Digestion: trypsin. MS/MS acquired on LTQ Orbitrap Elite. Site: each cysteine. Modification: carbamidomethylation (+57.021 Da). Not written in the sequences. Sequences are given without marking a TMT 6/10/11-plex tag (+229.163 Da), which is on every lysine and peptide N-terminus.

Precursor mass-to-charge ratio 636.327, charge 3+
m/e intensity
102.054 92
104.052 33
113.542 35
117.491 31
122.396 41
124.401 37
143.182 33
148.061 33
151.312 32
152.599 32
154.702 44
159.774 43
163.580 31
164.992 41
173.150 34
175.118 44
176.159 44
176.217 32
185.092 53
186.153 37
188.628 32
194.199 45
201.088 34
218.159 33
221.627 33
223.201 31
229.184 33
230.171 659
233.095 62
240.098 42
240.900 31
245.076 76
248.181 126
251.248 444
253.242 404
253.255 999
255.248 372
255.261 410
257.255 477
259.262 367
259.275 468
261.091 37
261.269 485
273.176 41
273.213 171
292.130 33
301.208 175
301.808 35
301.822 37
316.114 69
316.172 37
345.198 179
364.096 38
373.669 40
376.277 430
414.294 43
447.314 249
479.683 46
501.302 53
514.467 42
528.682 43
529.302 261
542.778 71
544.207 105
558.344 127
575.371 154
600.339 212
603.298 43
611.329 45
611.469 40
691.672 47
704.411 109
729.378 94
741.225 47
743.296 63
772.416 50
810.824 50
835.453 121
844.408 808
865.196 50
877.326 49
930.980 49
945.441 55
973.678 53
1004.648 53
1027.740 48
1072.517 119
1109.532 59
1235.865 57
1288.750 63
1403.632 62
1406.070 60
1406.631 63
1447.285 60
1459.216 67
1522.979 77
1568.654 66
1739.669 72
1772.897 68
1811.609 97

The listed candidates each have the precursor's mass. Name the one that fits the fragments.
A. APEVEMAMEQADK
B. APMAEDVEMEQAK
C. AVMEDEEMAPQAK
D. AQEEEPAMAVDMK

Result: B, APMAEDVEMEQAK. The number of matched b and y ions is 2 for A, 11 for B, 4 for C and 2 for D.

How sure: 99%
Identified fragments:
376.277 y1
447.314 y2
575.371 y3
704.411 y4
835.453 y5
301.208 b1
529.302 b3
600.339 b4
729.378 b5
844.408 b6
1072.517 b8
558.344 y3-NH3
273.213 a1
501.302 a3
316.114 internal-AED
544.207 internal-PMAED
102.054 imm E
104.052 imm M
230.171 cleaved tag